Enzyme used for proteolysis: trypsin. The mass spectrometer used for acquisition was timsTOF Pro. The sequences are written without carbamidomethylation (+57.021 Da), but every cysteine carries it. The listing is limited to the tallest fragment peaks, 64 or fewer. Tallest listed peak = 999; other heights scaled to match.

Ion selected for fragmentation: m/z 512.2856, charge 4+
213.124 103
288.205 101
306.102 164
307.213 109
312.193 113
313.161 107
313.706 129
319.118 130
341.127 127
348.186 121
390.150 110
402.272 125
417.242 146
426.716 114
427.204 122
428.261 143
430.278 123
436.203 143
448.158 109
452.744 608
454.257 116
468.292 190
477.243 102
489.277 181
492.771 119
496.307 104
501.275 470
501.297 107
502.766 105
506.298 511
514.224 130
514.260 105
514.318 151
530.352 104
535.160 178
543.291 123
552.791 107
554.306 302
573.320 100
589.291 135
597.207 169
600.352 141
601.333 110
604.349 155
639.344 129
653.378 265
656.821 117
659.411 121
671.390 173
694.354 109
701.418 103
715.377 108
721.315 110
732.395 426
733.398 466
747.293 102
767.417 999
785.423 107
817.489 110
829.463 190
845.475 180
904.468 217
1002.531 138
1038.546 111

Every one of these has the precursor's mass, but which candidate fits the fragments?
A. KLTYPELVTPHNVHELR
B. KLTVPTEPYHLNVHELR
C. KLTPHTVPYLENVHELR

(A)

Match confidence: 0.99
Peak annotations:
y2+	288.21
y3+	417.24
y7++	452.74
b4-NH3+	489.28
y8++	501.28
b4+	506.30
y4+	554.31
y10++	601.33
y5+	653.38
b6-NH3+	715.38
b6+	732.40
y6+	767.42
a7+	817.49
b7+	845.48
y7+	904.47